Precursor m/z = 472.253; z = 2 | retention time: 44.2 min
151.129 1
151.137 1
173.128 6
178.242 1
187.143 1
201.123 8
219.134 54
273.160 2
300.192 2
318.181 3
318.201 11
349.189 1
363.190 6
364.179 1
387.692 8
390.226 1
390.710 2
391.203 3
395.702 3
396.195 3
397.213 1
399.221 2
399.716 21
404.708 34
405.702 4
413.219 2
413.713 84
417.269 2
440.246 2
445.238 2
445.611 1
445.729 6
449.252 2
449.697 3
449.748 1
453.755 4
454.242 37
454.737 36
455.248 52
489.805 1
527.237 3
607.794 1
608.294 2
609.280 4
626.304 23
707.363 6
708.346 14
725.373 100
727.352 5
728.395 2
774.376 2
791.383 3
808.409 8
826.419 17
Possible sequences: {"QHGGFVVTV": 0.99}
Modifications: none | Neutral mass: 942.491 Da
Fragment ions:
| m/z | ion |
|---|---|
| 725.373 | b7 |
| 413.713 | b8++ |
| 219.134 | y2 |
| 404.708 | b8-H2O++ |
| 626.304 | b6 |
| 826.419 | b8 |
| 708.346 | b7-NH3 |
| 318.201 | y3 |
| 808.409 | b8-H2O |
| 201.123 | y2-H2O |
| 363.190 | b7++ |
| 707.363 | b7-H2O |
| 609.280 | b6-NH3 |
| 527.237 | b5 |
| 300.192 | y3-H2O |
| 608.294 | b6-H2O |
| 417.269 | y4 |
| 399.221 | y8-H2O++ |

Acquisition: Sample source (organism): Homo sapiens. Experimental condition: material: CD34-enriched hematopoietic progenitor cells from mobilized blood; clinical group: benign (no hematological malignancy); extract: HLA class I peptides (W6/32 immunoaffinity); method: nano-LC-MS/MS, Orbitrap Fusion Lumos, CID, positive. No protease step here; the peptides were measured undigested. MS/MS fragmentation: CID.